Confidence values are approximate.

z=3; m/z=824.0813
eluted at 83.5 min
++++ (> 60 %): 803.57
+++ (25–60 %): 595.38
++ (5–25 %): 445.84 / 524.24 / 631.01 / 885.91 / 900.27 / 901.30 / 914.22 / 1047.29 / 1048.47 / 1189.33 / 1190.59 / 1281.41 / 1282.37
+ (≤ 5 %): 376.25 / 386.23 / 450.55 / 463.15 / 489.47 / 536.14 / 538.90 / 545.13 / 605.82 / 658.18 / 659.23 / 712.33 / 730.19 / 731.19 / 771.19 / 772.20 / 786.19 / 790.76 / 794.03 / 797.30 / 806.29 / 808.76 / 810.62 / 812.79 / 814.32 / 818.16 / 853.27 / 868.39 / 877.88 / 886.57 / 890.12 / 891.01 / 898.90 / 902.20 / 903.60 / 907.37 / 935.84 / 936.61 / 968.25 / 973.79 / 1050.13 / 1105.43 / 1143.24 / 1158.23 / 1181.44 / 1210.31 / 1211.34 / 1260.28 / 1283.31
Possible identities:
* (tmt)-DTVLLEFYAPW(ox)C(cam)GHC(cam)K(tmt), 50%
* (tmt)-DTVLLEFYAP(ox)WC(cam)GHC(cam)K(tmt), 40%
Source protein: Protein disulfide-isomerase A4 (Pdia4, P08003)
Peak assignments, assuming the first: 536.14 -> y2, 595.38 -> y7++, 605.82 -> b8++, 658.18 -> b4, 659.23 -> b4 isotope, 730.19 -> y4, 731.19 -> y4 isotope, 771.19 -> b5, 772.20 -> b5 isotope, 900.27 -> b6, 901.30 -> b6 isotope, 1047.29 -> b7, 1189.33 -> y7, 1210.31 -> b8, 1281.41 -> b9, 1282.37 -> b9 isotope

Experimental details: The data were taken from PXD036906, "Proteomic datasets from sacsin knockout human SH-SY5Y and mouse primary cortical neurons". Sample: Mus musculus. Digested with trypsin. Fragmentation type: CID. Fragment m/z values are accurate only to about 0.5.